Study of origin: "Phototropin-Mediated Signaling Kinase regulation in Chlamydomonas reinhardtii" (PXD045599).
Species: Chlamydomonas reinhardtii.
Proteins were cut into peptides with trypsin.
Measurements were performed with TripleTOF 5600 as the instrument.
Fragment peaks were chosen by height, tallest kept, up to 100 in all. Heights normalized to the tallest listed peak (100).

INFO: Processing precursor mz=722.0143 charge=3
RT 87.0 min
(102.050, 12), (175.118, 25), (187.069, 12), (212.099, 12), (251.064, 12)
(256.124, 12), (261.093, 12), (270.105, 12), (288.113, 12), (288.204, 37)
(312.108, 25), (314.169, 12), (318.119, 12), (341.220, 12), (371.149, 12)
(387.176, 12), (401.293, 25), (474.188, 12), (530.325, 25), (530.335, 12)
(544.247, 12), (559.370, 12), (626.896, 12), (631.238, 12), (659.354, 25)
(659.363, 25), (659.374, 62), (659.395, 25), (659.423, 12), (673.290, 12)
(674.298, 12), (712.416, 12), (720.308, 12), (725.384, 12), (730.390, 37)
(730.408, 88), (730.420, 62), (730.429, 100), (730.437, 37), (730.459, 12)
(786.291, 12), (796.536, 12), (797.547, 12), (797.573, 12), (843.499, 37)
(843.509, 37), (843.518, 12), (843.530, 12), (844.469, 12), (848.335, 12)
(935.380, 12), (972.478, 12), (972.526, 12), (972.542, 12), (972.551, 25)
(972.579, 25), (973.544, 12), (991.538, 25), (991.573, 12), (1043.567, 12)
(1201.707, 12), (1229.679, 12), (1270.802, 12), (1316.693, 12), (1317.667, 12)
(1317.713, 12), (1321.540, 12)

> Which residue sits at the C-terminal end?
Arginine, R.

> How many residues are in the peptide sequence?
20 residues in total.

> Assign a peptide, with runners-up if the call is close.
DAMETTAQSGEAELAEELLR - 99%

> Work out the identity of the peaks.
175.118: y1 +R, 288.204: y2 +L, 401.293: y3 +L, 530.325: y4 +E, 659.374: y5 +E, 730.408: y6 +A, 843.499: y7 +L, 972.542: y8 +E, 1043.567: y9 +A, 1316.693: y12 +SGE, 187.069: b2 +DA, 848.335: b8, 935.380: b9 +S, 1321.540: b13, 631.238: b6-H2O, 314.169: internal AEL, 973.544: y8 iso1